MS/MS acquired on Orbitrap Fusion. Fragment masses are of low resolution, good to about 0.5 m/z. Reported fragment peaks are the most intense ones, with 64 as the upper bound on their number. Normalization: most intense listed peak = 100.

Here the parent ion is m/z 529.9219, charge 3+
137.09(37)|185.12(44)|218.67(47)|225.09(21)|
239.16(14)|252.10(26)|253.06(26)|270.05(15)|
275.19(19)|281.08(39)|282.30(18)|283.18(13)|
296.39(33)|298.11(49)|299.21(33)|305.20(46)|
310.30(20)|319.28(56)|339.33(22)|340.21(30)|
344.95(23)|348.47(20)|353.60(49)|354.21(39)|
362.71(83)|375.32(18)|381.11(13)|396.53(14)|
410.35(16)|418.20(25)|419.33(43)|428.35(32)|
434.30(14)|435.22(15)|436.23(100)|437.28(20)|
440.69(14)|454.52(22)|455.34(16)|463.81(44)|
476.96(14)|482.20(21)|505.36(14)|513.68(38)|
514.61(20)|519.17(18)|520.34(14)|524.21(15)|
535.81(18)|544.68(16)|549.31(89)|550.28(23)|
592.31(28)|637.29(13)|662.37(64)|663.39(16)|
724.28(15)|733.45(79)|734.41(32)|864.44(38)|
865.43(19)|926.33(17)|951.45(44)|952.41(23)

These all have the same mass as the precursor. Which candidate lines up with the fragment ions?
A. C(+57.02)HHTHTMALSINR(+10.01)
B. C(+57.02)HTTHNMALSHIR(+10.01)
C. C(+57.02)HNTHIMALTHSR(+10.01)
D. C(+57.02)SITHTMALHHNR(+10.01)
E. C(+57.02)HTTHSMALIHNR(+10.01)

E
Matched b and y fragment ions: 5 for A, 10 for B, 3 for C, 4 for D and 20 for E.

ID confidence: 99%
Matched peaks: y1 = 185.12, y3²⁺ = 218.67, a2 = 270.05, y4²⁺ = 275.19, b2 = 298.11, y2 = 299.21, b5²⁺ = 319.28, b6²⁺ = 362.71, b3-H2O = 381.11, y3-H2O = 418.20, b7²⁺ = 428.35, y3 = 436.23, y3+i = 437.28, b8²⁺ = 463.81, b4-H2O = 482.20, parent-H2O³⁺ = 524.21, y9²⁺ = 544.68, y4 = 549.31, y4+i = 550.28, b5 = 637.29, y5 = 662.37, y5+i = 663.39, b6 = 724.28, y6 = 733.45, y6+i = 734.41, y7 = 864.44, y7+i = 865.43, b8 = 926.33, y8 = 951.45, y8+i = 952.41